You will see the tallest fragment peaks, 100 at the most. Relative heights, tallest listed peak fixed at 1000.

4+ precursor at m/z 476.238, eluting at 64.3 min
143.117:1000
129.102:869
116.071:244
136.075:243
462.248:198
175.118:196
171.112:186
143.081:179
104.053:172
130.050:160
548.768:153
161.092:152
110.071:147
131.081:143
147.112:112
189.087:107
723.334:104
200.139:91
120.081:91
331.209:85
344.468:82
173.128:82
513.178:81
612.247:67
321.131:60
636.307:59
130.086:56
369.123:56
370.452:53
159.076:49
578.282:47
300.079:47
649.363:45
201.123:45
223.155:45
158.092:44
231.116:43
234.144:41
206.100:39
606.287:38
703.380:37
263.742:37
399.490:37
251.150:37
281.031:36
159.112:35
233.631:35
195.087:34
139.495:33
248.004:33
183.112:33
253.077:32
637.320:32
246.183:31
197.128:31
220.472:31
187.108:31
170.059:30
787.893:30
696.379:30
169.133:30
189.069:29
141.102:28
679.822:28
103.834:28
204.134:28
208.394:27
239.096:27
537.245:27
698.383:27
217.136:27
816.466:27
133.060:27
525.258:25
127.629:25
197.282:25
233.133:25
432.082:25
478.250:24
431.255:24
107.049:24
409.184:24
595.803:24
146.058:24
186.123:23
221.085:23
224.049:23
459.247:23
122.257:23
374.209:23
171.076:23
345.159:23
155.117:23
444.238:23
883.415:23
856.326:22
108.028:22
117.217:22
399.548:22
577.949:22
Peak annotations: 175.118 (y1) | 331.209 (y3) | 462.248 (y4) | 883.415 (y8) | 548.768 (y10++) | 606.287 (y11++) | 679.822 (y12++) | 723.334 (y13++) | 525.258 (y14+++) | 577.949 (y16+++) | 171.112 (b2) | 595.803 (b12++) | 158.092 (y1-NH3) | 444.238 (y4-H2O) | 143.117 (a2) | 104.053 (immonium M) | 120.081 (immonium F) | 136.075 (immonium Y)
Candidates:
* GLSAKSFDGRGNYSMGVR	very high
Modifications: none; Molecular formula: C80H128N26O26S; Share of listed intensity explained: 36%; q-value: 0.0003

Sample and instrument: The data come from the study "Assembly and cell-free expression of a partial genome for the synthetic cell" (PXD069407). The proteins were cleaved with trypsin. Instrument of acquisition: Q Exactive.